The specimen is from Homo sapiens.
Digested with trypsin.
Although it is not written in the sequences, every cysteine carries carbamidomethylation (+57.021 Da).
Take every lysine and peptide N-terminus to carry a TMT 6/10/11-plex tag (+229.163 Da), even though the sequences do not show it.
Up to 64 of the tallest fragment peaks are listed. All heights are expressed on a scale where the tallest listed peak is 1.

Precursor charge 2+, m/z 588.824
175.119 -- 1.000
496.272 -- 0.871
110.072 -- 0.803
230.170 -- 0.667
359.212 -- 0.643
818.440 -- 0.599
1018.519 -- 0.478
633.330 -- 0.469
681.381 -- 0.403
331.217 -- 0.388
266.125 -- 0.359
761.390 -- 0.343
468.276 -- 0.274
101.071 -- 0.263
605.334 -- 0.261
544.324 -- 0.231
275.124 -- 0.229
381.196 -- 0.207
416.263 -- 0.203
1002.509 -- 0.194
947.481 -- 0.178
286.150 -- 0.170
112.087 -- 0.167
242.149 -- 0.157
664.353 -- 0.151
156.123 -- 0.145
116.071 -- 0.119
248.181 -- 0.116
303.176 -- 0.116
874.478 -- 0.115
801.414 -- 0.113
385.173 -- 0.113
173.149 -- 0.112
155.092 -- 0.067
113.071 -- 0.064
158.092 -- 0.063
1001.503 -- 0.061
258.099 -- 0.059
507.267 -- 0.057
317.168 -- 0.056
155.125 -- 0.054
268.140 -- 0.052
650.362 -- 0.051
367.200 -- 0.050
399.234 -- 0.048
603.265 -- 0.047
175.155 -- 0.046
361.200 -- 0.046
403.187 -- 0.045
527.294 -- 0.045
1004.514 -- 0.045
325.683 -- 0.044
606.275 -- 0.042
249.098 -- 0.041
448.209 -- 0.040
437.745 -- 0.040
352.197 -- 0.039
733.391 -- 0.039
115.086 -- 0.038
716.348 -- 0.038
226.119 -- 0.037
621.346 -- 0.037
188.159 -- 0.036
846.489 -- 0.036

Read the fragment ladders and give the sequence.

Precursor: m/z 588.824; charge: 2+; neutral mass: 1175.633 Da.

The y ions, taken from the C-terminus, build up from water plus a proton (19.018):
y1 175.119: +156.101 = R
y2 303.176: +128.057 = Q
y3 416.263: +113.087 = L/I
y4 544.324: +128.061 = Q
y5 681.381: +137.057 = H
y6 818.440: +137.059 = H
What remains between the final y ion and the whole peptide (MH+)? 358.20 = E with the terminal +229.16

b ions: N-terminus first, starting mass one proton (1.007):
b1 359.212: +358.205 = E with the terminal +229.16
b2 496.272: +137.060 = H
b3 633.330: +137.058 = H
b4 761.390: +128.060 = Q
b5 874.478: +113.088 = L/I
What remains between the final b ion and the whole peptide (MH+, less water)? 284.15 = a gap (could be Q + R, in either order)

Spectrum assigned to EHHQLQR (calc. 1175.636 Da). Telling L from I takes more than these masses.

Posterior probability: 99%
Ions assigned: [(101.07, "Imm-Q"), (110.07, "Imm-H"), (112.09, "Imm-R-NH3"), (158.09, "y1-NH3"), (175.12, "y1"), (230.17, "intact tag"), (242.15, "internal-QL"), (266.13, "internal-HQ"), (275.12, "internal-HH"), (286.15, "y2-NH3"), (303.18, "y2"), (331.22, "a1"), (359.21, "b1"), (381.20, "b4++"), (399.23, "y3-NH3"), (403.19, "internal-HHQ"), (416.26, "y3"), (437.75, "b5++"), (468.28, "a2"), (496.27, "b2"), (507.27, "internal-HQLQ"), (527.29, "y4-NH3"), (544.32, "y4"), (605.33, "a3"), (633.33, "b3"), (664.35, "y5-NH3"), (681.38, "y5"), (733.39, "a4"), (761.39, "b4"), (801.41, "y6-NH3"), (818.44, "y6"), (874.48, "b5")]